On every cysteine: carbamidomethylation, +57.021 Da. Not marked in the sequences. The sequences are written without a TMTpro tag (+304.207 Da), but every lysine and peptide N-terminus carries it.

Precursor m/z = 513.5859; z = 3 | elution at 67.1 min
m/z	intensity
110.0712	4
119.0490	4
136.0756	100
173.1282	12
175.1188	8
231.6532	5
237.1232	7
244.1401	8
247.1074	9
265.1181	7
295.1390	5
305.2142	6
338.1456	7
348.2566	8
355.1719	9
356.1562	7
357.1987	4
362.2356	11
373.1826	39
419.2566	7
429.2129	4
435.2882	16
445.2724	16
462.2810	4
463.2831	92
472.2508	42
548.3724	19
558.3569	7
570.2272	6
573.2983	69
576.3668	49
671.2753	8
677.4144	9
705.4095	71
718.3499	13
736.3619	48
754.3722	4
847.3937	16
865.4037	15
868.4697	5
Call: GTIEYTVES[Phospho]R (confident)
PTMs: phosphorylation on S9
Calculated monoisotopic mass: 1537.7350 Da
Intensity explained: 85%
Protein's organism: Rattus norvegicus
Measured neutral mass: 1537.736 Da
Order not fixed by the main ion series: V7-S9
What each peak is:
136.0756,imm. Y
175.1188,y1
237.1232,int YT-CO
244.1401,y2-H3PO4
247.1074,int YT-H2O
265.1181,int YT
305.2142,cleaved tag
362.2356,b1
373.1826,y3-H3PO4
435.2882,a2
445.2724,b2-H2O
463.2831,b2
472.2508,y4-H3PO4
548.3724,a3
558.3569,b3-H2O
570.2272,y4
573.2983,y5-H3PO4
576.3668,b3
671.2753,y5
677.4144,a4
705.4095,b4
736.3619,y6-H3PO4
865.4037,y7-H3PO4
868.4697,b5

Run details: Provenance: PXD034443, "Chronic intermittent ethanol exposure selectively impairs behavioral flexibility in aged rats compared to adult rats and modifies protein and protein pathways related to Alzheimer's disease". Organism of origin: Rattus norvegicus. Sample conditions: material: hippocampus; time: aged (70 weeks old at start); extract: phosphopeptide enrichment; tmt mix: ethanol gavage and water gavage rats; fraction: 4. The digestion used trypsin. Spectra were acquired on Q Exactive HF.